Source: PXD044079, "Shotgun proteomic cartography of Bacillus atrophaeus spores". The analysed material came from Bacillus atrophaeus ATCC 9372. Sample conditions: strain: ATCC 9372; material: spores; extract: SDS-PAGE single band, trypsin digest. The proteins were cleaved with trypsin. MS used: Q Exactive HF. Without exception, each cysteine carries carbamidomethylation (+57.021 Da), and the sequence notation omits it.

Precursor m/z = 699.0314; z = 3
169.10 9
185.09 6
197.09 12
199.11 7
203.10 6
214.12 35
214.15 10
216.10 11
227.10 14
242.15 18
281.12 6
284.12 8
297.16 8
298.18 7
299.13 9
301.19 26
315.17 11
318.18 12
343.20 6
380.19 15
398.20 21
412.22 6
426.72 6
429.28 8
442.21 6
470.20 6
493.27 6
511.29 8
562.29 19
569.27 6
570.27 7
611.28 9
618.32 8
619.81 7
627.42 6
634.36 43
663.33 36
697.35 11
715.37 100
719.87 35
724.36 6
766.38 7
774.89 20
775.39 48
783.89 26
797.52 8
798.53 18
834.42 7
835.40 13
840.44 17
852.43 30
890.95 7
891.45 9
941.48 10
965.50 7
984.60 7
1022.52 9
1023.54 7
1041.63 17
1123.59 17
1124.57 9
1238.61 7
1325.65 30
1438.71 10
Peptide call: VNTTIQISDTGIHPGSGVGNK (99%)
Theoretical neutral mass: 2094.0705 Da
Share of listed intensity explained: 69%
Backbone bonds with an ion: 13 of 20
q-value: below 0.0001
Stretches of unproven order: V1-N2, G11-I12, G15-V18, G19-K21
Assignments: internal TT-H2O = 185.09; b2-NH3 = 197.09; internal TT = 203.10; b2 = 214.12; internal IQ-CO = 214.15; internal NT = 216.10; internal IQ = 242.15; b3-H2O = 297.16; internal PGSG = 299.13; b3 = 315.17; y3 = 318.18; internal TIQ = 343.20; b4-H2O = 398.20; y9^2 = 426.72; b5-H2O = 511.29; y12^2 = 562.29; y7 = 618.32; y13^2 = 619.81; y14^2 = 663.33; y8 = 715.37; y15^2 = 719.87; y16-H2O^2 = 774.89; y16-NH3^2 = 775.39; y16^2 = 783.89; y9-H2O = 834.42; y9-NH3 = 835.40; y17^2 = 840.44; y9 = 852.43; y18^2 = 890.95; y18^2 iso1 = 891.45; y19^2 = 941.48; y11 = 1022.52; y12 = 1123.59; y13 = 1238.61; y14 = 1325.65; y15 = 1438.71
Further peaks fit a co-eluting peptide: GAPEGWVAVVKPGK, charge 2, m/z 697.89; its peaks: y3 = 301.19; y4 = 429.28; y6 = 627.42; y8 = 797.52